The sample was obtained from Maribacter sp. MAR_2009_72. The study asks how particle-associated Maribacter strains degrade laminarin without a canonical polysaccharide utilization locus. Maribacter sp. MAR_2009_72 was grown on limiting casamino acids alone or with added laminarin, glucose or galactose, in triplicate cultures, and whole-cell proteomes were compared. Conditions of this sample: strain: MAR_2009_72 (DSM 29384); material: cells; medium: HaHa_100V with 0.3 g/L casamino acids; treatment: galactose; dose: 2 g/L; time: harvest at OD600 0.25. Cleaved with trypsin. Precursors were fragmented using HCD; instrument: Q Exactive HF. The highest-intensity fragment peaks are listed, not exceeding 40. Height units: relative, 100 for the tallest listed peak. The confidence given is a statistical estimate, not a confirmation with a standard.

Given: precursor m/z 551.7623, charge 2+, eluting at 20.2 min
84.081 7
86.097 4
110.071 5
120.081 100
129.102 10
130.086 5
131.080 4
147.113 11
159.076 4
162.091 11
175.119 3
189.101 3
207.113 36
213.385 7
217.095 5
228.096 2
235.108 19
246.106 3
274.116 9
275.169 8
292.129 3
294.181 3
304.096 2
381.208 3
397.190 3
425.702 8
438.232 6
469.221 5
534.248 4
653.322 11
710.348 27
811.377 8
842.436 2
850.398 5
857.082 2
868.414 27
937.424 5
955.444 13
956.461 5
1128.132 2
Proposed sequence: FSGTGGGTYGAK (prob. 99%)
Precursor mass error: +0.9 ppm
Intensity explained: 84%
Backbone bonds with an ion: 8 of 11
Order taken from the database: G6-T8, G10-A11
Peaks accounted for:
84.081 7 imm. K-NH3
86.097 4 ?
110.071 5 ?
120.081 100 imm. F
129.102 10 y(1)-H2O
130.086 5 y(1)-NH3
131.080 4 internal GT-CO
147.113 11 y(1)
159.076 4 internal GT
162.091 11 ?
175.119 3 ?
189.101 3 ?
207.113 36 a(2)
213.385 7 ?
217.095 5 b(2)-H2O
228.096 2 internal SGT-H2O
235.108 19 b(2)
246.106 3 internal SGT
274.116 9 b(3)-H2O
275.169 8 y(3)
292.129 3 b(3)
294.181 3 ?
304.096 2 ?
381.208 3 ?
397.190 3 y(9)-H2O^2
425.702 8 y(10)-H2O^2
438.232 6 y(4)
469.221 5 y(11)-H2O^2
534.248 4 ?
653.322 11 y(7)
710.348 27 y(8)
811.377 8 ?
842.436 2 ?
850.398 5 y(10)-H2O
857.082 2 ?
868.414 27 y(10)
937.424 5 y(11)-H2O
955.444 13 y(11)
956.461 5 ?
1128.132 2 ?